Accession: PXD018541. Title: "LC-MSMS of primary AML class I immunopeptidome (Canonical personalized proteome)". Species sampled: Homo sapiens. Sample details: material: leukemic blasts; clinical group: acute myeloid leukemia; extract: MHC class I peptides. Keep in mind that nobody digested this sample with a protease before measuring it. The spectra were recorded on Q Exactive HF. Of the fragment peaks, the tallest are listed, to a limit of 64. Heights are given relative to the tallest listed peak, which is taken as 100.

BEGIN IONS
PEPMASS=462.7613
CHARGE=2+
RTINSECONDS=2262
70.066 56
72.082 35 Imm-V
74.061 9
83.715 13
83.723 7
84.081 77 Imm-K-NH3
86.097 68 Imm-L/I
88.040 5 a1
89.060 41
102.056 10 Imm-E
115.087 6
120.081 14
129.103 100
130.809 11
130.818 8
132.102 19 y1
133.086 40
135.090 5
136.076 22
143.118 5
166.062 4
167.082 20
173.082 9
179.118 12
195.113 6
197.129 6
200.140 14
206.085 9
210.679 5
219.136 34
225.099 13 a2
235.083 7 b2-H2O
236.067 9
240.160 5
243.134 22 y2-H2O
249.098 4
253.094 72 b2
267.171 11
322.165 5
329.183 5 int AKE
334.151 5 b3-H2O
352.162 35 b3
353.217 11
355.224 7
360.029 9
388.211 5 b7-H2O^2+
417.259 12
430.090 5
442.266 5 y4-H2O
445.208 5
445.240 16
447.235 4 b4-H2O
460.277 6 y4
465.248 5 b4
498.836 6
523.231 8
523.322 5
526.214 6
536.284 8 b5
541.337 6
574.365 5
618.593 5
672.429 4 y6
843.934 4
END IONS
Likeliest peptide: DHVIAKEL [98%]
PTMs: none; Chemical formula: C41H69N11O13; Calculated mass: 923.5076 Da; Explained intensity: 41%; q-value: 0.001; From protein: RalA-binding protein 1 (RALBP1, Q15311); Position in protein: 326-333; Neutral mass: 923.508 Da; Residues whose order the peaks leave open: D1-H2, K6-E7